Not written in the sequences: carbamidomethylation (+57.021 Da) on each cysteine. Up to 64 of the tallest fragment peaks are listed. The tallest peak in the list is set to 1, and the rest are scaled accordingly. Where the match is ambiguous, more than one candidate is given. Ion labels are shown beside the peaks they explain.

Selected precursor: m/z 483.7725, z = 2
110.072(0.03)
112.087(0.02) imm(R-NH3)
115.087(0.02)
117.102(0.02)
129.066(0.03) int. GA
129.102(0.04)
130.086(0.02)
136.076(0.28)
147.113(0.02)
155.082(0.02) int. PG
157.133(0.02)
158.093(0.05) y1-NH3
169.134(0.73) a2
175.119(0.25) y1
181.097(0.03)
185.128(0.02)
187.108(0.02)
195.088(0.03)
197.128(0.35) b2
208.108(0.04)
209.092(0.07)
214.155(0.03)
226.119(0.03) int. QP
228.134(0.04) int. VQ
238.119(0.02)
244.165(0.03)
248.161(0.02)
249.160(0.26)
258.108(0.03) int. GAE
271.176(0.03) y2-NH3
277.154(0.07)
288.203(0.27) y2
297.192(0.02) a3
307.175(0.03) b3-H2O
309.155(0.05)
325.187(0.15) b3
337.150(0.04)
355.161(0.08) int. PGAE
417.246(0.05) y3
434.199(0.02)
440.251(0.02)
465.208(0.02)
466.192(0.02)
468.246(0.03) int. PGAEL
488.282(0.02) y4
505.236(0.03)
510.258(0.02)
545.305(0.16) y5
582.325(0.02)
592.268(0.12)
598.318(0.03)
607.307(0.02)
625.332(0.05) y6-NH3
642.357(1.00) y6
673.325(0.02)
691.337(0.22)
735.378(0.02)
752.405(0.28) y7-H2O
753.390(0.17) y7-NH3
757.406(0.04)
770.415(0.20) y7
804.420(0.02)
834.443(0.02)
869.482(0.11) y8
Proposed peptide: PVQPGAELR
Probability correct: 0.99
Modifications: none
Monoisotopic mass: 965.5294 Da
Mass error: +1.1 ppm

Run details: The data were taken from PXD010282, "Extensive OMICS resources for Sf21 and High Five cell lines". Species listed for the study: Spodoptera frugiperda and Trichoplusia ni. Experimental condition: strain: Sf21; material: cells; extract: tryptic peptides, high pH reversed-phase prefractionated; method: MaxQuant Andromeda peak list, HCD FTMS. The peptides result from digestion with trypsin. Note that fragments of known charge are reported as if singly charged.